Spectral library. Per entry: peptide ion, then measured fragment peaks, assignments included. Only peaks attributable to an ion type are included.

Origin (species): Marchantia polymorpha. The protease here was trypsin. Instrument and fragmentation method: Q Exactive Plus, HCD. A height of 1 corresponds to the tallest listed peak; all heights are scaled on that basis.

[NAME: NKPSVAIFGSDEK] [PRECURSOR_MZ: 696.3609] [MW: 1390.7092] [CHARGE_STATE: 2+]
102.055 ... 0.04 = Imm-E
120.081 ... 0.04 = Imm-F
129.102 ... 0.69 = y_1-H2O
130.086 ... 0.05 = y_1-NH3
147.113 ... 0.06 = y_1
225.134 ... 0.08 = b_2-H2O
226.118 ... 0.48 = b_2-NH3
243.145 ... 0.16 = b_2
258.145 ... 0.06 = y_2-H2O
276.155 ... 0.06 = y_2
355.196 ... 0.07 = internal-PSVA
468.281 ... 0.06 = internal-PSVAI
478.215 ... 0.04 = y_4
535.231 ... 0.09 = y_5
575.290 ... 0.10 = y_11²⁺
682.313 ... 0.17 = y_6
687.846 ... 0.06 = p-NH3²⁺
795.392 ... 0.06 = y_7
866.418 ... 0.10 = y_8
1052.511 ... 0.06 = y_10
1131.553 ... 0.07 = y_11-H2O
1149.575 ... 1.00 = y_11
$$$$
Chance of being right: 0.99

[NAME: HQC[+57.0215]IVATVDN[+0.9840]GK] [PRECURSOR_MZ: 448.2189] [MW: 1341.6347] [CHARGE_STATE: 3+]
110.071 ... 0.28 = Imm-H
129.102 ... 0.24 = y_1-H2O
145.096 ... 0.07 = internal-AT-CO
147.112 ... 0.13 = y_1
173.092 ... 0.10 = internal-AT
173.128 ... 0.17 = internal-TV-CO
201.123 ... 0.09 = internal-TV
204.134 ... 0.69 = y_2
249.097 ... 0.07 = b_2-NH3
266.124 ... 0.34 = b_2
270.122 ... 0.15 = b_4²⁺
301.150 ... 0.11 = y_3-H2O
319.160 ... 0.66 = y_3
319.657 ... 0.07 = b_5²⁺
408.144 ... 0.22 = b_3-H2O
416.175 ... 0.14 = y_4-H2O
426.154 ... 0.75 = b_3
434.187 ... 0.51 = y_4
511.243 ... 0.16 = a_4
533.255 ... 0.27 = y_5
539.238 ... 1.00 = b_4
616.294 ... 0.09 = y_6-H2O
634.302 ... 0.36 = y_6
638.306 ... 0.34 = b_5
687.328 ... 0.22 = y_7-H2O
705.339 ... 0.55 = y_7
709.345 ... 0.11 = b_6
$$$$
Chance of being right: 0.99

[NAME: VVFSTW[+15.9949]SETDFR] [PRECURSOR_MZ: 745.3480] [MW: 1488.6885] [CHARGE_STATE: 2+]
120.081 ... 0.71 = Imm-F
159.091 ... 0.30 = Imm-W
171.149 ... 1.00 = a_2
175.118 ... 0.27 = y_1
199.143 ... 0.88 = b_2
235.106 ... 0.14 = internal-FS
322.186 ... 0.68 = y_2
520.227 ... 0.24 = y_8-H2O²⁺
538.260 ... 0.13 = y_4
667.305 ... 0.16 = y_5
754.334 ... 0.59 = y_6
956.406 ... 0.41 = y_7
1057.454 ... 0.43 = y_8
1144.487 ... 0.68 = y_9
1291.555 ... 0.93 = y_10
$$$$
Chance of being right: 0.90

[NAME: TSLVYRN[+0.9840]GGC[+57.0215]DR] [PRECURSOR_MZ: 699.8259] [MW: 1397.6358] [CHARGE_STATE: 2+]
112.088 ... 0.04 = Imm-R-NH3
161.092 ... 0.04 = a_2
175.119 ... 0.56 = y_1
189.086 ... 0.07 = b_2
284.160 ... 0.19 = b_3-H2O
290.144 ... 0.04 = y_2
302.170 ... 0.16 = b_3
401.238 ... 0.07 = b_4
564.218 ... 1.00 = y_5
564.305 ... 0.06 = b_5
661.237 ... 0.18 = y_6-H2O
679.243 ... 0.28 = y_6
690.814 ... 0.27 = p-H2O²⁺
720.405 ... 0.13 = b_6
818.318 ... 0.09 = y_7-NH3
835.430 ... 0.78 = b_7
981.374 ... 0.18 = y_8-NH3
1080.453 ... 0.09 = y_9-NH3
1193.533 ... 0.04 = y_10-NH3
1224.527 ... 0.29 = b_11
$$$$
Chance of being right: 0.99